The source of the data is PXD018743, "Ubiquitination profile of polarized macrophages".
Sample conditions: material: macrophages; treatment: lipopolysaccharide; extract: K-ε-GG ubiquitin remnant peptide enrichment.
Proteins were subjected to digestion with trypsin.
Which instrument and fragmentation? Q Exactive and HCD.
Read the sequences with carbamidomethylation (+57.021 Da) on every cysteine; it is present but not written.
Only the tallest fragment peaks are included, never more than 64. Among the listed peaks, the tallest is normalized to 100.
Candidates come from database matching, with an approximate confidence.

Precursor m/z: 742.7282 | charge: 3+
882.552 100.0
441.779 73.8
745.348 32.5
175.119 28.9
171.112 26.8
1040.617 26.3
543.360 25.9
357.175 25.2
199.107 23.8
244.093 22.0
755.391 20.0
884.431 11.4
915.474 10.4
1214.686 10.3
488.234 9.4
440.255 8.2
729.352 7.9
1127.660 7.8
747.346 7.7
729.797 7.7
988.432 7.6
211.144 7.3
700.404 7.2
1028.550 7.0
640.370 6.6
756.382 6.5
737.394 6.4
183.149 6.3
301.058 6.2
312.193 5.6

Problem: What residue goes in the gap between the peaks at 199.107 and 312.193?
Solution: Difference 113.086, in line with leucine or isoleucine (L/I) (residue mass 113.084).

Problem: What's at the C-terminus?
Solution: That is arginine (R).

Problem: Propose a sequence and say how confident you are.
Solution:
#1 TPLGASLDEQSSGTPK(+114.04)GVLVR | very high

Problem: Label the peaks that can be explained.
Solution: a2 at 171.11, y1 at 175.12, internal-PL-CO at 183.15, b2 at 199.11, internal-PL at 211.14, b3 at 312.19, b5 at 440.26, y7(2+) at 441.78, y5 at 543.36, b7 at 640.37, b8 at 755.39, y7 at 882.55, b9 at 884.43, y9 at 1040.62, y10 at 1127.66, y11 at 1214.69